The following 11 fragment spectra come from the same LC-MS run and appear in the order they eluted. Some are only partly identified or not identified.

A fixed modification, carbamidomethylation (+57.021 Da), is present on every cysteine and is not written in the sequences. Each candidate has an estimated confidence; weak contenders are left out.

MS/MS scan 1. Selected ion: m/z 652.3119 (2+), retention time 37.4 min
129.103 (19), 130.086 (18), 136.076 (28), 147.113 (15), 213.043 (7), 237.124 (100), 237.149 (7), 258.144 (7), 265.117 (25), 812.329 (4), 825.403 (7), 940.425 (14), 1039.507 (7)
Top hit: TYVDGANTALEK, carrying a sodium ion in place of a proton (+21.982 Da) at an undetermined site
Estimated probability: 40%
Not ruled out: none found
Ions assigned:
129.103 (19) (y1-H2O), 130.086 (18) (y1-NH3), 136.076 (28) (imm Y), 147.113 (15) (y1), 213.043 (7) (?), 237.124 (100) (a2), 237.149 (7) (?), 258.144 (7) (?), 265.117 (25) (b2), 812.329 (4) (?), 825.403 (7) (y8), 940.425 (14) (y9), 1039.507 (7) (y10)

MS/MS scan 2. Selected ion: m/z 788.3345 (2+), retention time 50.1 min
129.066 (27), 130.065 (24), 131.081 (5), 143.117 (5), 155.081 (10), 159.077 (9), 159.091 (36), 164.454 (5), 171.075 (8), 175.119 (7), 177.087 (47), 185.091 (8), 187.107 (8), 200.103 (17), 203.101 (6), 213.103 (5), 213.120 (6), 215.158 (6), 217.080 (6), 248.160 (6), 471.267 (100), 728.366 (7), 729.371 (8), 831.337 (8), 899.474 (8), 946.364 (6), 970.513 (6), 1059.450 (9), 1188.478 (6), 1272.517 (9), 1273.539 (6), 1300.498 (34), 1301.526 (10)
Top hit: AGASTELDTSSEEVSA with a sodium ion in place of a proton (+21.982 Da) (unlocalised)
Estimated probability: 90%
Not ruled out: none found
Ions assigned:
129.066 (27) (b2), 130.065 (24) (?), 131.081 (5) (?), 143.117 (5) (?), 155.081 (10) (?), 159.077 (9) (y2-H2O), 159.091 (36) (?), 164.454 (5) (?), 171.075 (8) (?), 175.119 (7) (?), 177.087 (47) (y2), 185.091 (8) (?), 187.107 (8) (?), 200.103 (17) (b3), 203.101 (6) (?), 213.103 (5) (?), 213.120 (6) (?), 215.158 (6) (?), 217.080 (6) (?), 248.160 (6) (?), 471.267 (100) (?), 728.366 (7) (?), 729.371 (8) (?), 831.337 (8) (y8), 899.474 (8) (?), 946.364 (6) (y9), 970.513 (6) (?), 1059.450 (9) (y10), 1188.478 (6) (y11), 1272.517 (9) (a13), 1273.539 (6) (?), 1300.498 (34) (b13), 1301.526 (10) (?)

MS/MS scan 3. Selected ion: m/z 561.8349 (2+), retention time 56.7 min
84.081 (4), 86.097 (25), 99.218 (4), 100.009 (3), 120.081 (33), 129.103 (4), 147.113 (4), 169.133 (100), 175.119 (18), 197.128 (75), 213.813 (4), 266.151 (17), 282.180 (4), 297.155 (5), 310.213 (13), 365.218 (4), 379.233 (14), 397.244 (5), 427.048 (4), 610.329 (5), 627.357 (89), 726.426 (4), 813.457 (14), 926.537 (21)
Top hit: PVLSVPGAAVGR
Estimated probability: 90%
Not ruled out: none found
Precursor mass error: -0.4 ppm
Bonds covered: 5 of 11
Ions assigned:
84.081 (4) (?), 86.097 (25) (imm L/I), 99.218 (4) (?), 100.009 (3) (?), 120.081 (33) (?), 129.103 (4) (?), 147.113 (4) (?), 169.133 (100) (a2), 175.119 (18) (y1), 197.128 (75) (b2), 213.813 (4) (?), 266.151 (17) (?), 282.180 (4) (?), 297.155 (5) (PGAA internal), 310.213 (13) (b3), 365.218 (4) (?), 379.233 (14) (b4-H2O), 397.244 (5) (b4), 427.048 (4) (?), 610.329 (5) (y7-NH3), 627.357 (89) (y7), 726.426 (4) (y8), 813.457 (14) (y9), 926.537 (21) (y10)

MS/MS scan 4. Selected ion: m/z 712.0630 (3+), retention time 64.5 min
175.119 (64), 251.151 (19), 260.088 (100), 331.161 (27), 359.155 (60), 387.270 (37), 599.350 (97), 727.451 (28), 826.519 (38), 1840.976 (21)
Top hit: SGDVLIHGESALQVKPDVLR as its M+1 isotope
Estimated probability: 90%
Not ruled out: none found
Bonds covered: 7 of 19
Ions assigned:
175.119 (64) (y1), 251.151 (19) (IH internal), 260.088 (100) (b3), 331.161 (27) (a4), 359.155 (60) (b4), 387.270 (37) (y3), 599.350 (97) (y5), 727.451 (28) (y6), 826.519 (38) (y7), 1840.976 (21) (?)

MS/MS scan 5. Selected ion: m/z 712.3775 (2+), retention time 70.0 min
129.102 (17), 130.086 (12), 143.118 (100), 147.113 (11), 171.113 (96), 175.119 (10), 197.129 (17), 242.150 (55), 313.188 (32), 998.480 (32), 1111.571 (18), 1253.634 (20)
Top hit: AVAAISDELLNSAK with a sodium ion in place of a proton (+21.982 Da); the site is not settled
Estimated probability: 40%
Not ruled out: none found
Ions assigned:
129.102 (17) (y1-H2O), 130.086 (12) (y1-NH3), 143.118 (100) (a2), 147.113 (11) (y1), 171.113 (96) (b2), 175.119 (10) (?), 197.129 (17) (?), 242.150 (55) (b3), 313.188 (32) (b4), 998.480 (32) (y9), 1111.571 (18) (y10), 1253.634 (20) (y12)

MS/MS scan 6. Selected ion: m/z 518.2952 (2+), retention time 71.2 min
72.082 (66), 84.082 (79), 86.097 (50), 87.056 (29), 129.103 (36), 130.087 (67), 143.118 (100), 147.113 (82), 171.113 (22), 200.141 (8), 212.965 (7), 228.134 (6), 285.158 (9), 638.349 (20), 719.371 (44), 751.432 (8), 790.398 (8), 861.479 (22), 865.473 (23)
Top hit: GLNILADAVK with a sodium ion in place of a proton (+21.982 Da); the site is not settled
Estimated probability: 90%
Not ruled out: none found
Ions assigned:
72.082 (66) (imm V), 84.082 (79) (imm K-NH3), 86.097 (50) (imm L/I), 87.056 (29) (imm N), 129.103 (36) (y1-H2O), 130.087 (67) (y1-NH3), 143.118 (100) (a2), 147.113 (82) (y1), 171.113 (22) (b2), 200.141 (8) (LN-CO internal), 212.965 (7) (?), 228.134 (6) (LN internal), 285.158 (9) (b3), 638.349 (20) (y6), 719.371 (44) (b7), 751.432 (8) (y7), 790.398 (8) (?), 861.479 (22) (?), 865.473 (23) (y8)

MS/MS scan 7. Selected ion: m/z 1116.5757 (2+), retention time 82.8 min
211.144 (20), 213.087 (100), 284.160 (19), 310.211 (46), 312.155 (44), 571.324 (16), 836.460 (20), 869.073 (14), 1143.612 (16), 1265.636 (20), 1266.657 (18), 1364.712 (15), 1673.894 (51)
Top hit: MDPDVPLVVSEVNPHAIAEAK as its M+1 isotope
Estimated probability: 60%
Not ruled out: none found
Ions assigned:
211.144 (20) (?), 213.087 (100) (?), 284.160 (19) (?), 310.211 (46) (VPL internal), 312.155 (44) (PDV internal), 571.324 (16) (?), 836.460 (20) (y8), 869.073 (14) (?), 1143.612 (16) (?), 1265.636 (20) (y12), 1266.657 (18) (?), 1364.712 (15) (y13), 1673.894 (51) (y16)

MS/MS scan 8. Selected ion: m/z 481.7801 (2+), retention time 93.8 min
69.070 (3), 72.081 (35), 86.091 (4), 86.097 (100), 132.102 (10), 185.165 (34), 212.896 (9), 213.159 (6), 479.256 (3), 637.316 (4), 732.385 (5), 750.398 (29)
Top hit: IVSLAPEVI with a sodium ion in place of a proton (+21.982 Da) (unlocalised)
Estimated probability: 90%
Not ruled out: none found
Ions assigned:
69.070 (3) (?), 72.081 (35) (imm V), 86.091 (4) (?), 86.097 (100) (imm L/I), 132.102 (10) (y1), 185.165 (34) (a2), 212.896 (9) (?), 213.159 (6) (b2), 479.256 (3) (y4), 637.316 (4) (?), 732.385 (5) (b7), 750.398 (29) (y7)

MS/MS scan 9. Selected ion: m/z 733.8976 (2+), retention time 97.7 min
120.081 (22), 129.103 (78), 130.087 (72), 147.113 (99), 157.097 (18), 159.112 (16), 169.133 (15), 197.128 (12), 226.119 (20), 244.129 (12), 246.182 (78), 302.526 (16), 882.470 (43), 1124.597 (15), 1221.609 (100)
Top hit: VGSVELPAAIFDVK plus a sodium ion in place of a proton (+21.982 Da), site not determined
Estimated probability: 40%
Not ruled out: none found
Ions assigned:
120.081 (22) (imm F), 129.103 (78) (a2), 130.087 (72) (y1-NH3), 147.113 (99) (y1), 157.097 (18) (b2), 159.112 (16) (?), 169.133 (15) (?), 197.128 (12) (?), 226.119 (20) (b3-H2O), 244.129 (12) (b3), 246.182 (78) (y2), 302.526 (16) (?), 882.470 (43) (y8), 1124.597 (15) (y10), 1221.609 (100) (b12)

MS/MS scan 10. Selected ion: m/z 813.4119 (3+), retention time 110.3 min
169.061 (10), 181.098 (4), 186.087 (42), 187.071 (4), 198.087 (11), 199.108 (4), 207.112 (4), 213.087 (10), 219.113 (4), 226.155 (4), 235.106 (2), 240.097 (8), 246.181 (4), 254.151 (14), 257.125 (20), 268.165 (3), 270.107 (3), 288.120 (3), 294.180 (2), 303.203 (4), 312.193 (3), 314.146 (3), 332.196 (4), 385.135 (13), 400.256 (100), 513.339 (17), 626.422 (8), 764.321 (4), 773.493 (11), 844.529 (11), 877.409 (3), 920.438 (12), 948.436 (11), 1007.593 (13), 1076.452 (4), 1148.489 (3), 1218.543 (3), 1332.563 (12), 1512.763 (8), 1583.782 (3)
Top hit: NAAGETPTIAPDGDVYAFILPGVK with a sodium ion in place of a proton (+21.982 Da) (unlocalised)
Estimated probability: 90%
Not ruled out: none found
Ions assigned:
169.061 (10) (b2-NH3), 181.098 (4) (TP-H2O internal), 186.087 (42) (b2), 187.071 (4) (?), 198.087 (11) (?), 199.108 (4) (TP internal), 207.112 (4) (YA-CO internal), 213.087 (10) (PD internal), 219.113 (4) (AF internal), 226.155 (4) (?), 235.106 (2) (YA internal), 240.097 (8) (b3-NH3), 246.181 (4) (y2), 254.151 (14) (PGV internal), 257.125 (20) (b3), 268.165 (3) (LPG internal), 270.107 (3) (PDG internal), 288.120 (3) (?), 294.180 (2) (PTI-H2O internal), 303.203 (4) (y3), 312.193 (3) (PTI internal), 314.146 (3) (b4), 332.196 (4) (AFI internal), 385.135 (13) (PDGD internal), 400.256 (100) (y4), 513.339 (17) (y5), 626.422 (8) (y6), 764.321 (4) (b8), 773.493 (11) (y7), 844.529 (11) (y8), 877.409 (3) (b9), 920.438 (12) (a10), 948.436 (11) (b10), 1007.593 (13) (y9), 1076.452 (4) (?), 1148.489 (3) (?), 1218.543 (3) (?), 1332.563 (12) (b14), 1512.763 (8) (?), 1583.782 (3) (?)

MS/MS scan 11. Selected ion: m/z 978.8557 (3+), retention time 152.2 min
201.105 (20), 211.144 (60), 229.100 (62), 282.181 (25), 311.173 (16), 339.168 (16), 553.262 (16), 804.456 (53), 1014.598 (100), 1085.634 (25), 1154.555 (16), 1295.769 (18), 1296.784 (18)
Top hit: EINDVIWDYVPM(ox)FPIAPLPNVYAIK as its M+1 isotope
Estimated probability: 55%
Not ruled out: none found
Ions assigned:
201.105 (20) (?), 211.144 (60) (PI internal), 229.100 (62) (?), 282.181 (25) (PIA internal), 311.173 (16) (PNV internal), 339.168 (16) (b3-H2O), 553.262 (16) (b5-H2O), 804.456 (53) (y7), 1014.598 (100) (y9), 1085.634 (25) (y10), 1154.555 (16) (?), 1295.769 (18) (y12), 1296.784 (18) (y12 13C)

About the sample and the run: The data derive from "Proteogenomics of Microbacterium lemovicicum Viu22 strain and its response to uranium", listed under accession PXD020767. The sample derives from Microbacterium sp. LEw-1055. Shotgun proteomics of the bacterium Microbacterium lemovicicum Viu22 exposed to 10 µM uranyl nitrate versus an untreated control, sampled at 30 min, 4 h and 24 h. Proteins were identified against a database derived from the strain's complete genome. The sample: strain: Viu22. Protease for the digest: trypsin. These spectra were measured on Q Exactive HF.